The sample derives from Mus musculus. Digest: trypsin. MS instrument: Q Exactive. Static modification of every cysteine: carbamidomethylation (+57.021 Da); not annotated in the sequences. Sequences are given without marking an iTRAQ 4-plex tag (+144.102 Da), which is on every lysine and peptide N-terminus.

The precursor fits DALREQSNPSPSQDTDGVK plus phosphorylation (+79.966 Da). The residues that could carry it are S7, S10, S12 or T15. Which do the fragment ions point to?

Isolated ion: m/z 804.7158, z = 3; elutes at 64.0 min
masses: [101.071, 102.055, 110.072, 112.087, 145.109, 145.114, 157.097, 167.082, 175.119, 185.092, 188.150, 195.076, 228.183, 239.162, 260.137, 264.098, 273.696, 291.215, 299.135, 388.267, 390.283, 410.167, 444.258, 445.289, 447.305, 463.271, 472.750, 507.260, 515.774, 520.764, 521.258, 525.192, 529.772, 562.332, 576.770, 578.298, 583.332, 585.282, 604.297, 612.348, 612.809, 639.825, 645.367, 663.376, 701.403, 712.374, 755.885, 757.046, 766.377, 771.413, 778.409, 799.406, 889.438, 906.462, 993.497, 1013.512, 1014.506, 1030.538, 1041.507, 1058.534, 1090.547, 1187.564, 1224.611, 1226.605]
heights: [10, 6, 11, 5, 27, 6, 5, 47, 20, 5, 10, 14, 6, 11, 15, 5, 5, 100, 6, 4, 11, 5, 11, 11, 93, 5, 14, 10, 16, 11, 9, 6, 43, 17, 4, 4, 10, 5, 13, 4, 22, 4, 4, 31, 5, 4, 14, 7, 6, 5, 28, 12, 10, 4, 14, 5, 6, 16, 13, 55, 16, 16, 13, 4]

The site turns out to be S10: DALREQSNPS(ph)PSQDTDGVK. y8 at 993.497 and y9 at 1090.547 will fit S10 but will not fit S12. The fragment evidence, b7²⁺ at 472.750, b8²⁺ at 529.772 and b8 at 1058.534, agrees with S10 but not with S7. The fragment evidence, y5 at 663.376, y6 at 778.409 and y9 at 1090.547, agrees with S10 but not with T15.

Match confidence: very high, 99%
Marked peaks:
- y1, 291.22
- y2, 390.28
- y3, 447.31
- y4, 562.33
- y5, 663.38
- y6, 778.41
- y7, 906.46
- y8, 993.50
- y9, 1090.55
- b1, 260.14
- b3, 444.26
- b7²⁺, 472.75
- b8, 1058.53
- b8²⁺, 529.77
- b9²⁺, 578.30
- y5-H2O, 645.37
- y7-NH3, 889.44
- b4-NH3, 583.33
- b5-NH3, 712.37
- b8-NH3, 1041.51
- b8-H2O²⁺, 520.76
- b8-NH3²⁺, 521.26
- b10-H3PO4, 1224.61
- b10-H3PO4²⁺, 612.81
- a8, 1030.54
- internal GV, 157.10
- internal PS-H2O, 167.08
- internal PS, 185.09
- internal SNP, 299.14
- Q immonium, 101.07
- E immonium, 102.06
- R-NH3 immonium, 112.09
- cleaved tag, 145.11